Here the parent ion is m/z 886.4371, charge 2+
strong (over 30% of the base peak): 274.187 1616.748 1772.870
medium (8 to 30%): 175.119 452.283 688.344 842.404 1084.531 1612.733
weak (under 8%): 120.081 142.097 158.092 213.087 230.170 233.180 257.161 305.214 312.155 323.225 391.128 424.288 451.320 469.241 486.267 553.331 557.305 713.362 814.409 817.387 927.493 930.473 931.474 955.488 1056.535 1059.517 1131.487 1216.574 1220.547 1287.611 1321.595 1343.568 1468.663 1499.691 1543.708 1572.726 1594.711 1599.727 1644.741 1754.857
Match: [TMTpro]-FTC[Carbamidomethyl]EIEMAPDVR
Assignment confidence: confident
Calculated monoisotopic mass: 1770.8605 Da; Precursor error: -0.5 ppm; Cleavages seen: 10 of 11; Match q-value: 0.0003; Protein: Titin (TTN, A0A9F5I8Y1); Location: 4712-4723; Species: Python bivittatus
Ions assigned: 175.12 -> y1, 274.19 -> y2, 486.27 -> y4, 557.31 -> y5, 688.34 -> y6, 817.39 -> y7, 930.47 -> y8, 1059.52 -> y9, 452.28 -> b1, 553.33 -> b2, 713.36 -> b3, 842.40 -> b4, 955.49 -> b5, 1084.53 -> b6, 158.09 -> y1-NH3, 257.16 -> y2-NH3, 469.24 -> y4-NH3, 424.29 -> a1, 814.41 -> a4, 927.49 -> a5, 1056.54 -> a6, 213.09 -> int(PD), 312.16 -> int(PDV), 391.13 -> int(TC[Carbamidomethyl]E), 120.08 -> immonium F, 305.21 -> whole tag

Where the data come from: The sample derives from Python bivittatus. Experimental condition: material: heart ventricle tissue; mixed: pooled feeding timepoints (TMT multiplex). Proteolytic enzyme: trypsin. Mass spectrometer used: Q Exactive HF-X. The peak lists were processed by MaxQuant, which moves fragments of known charge to their 1+ m/z.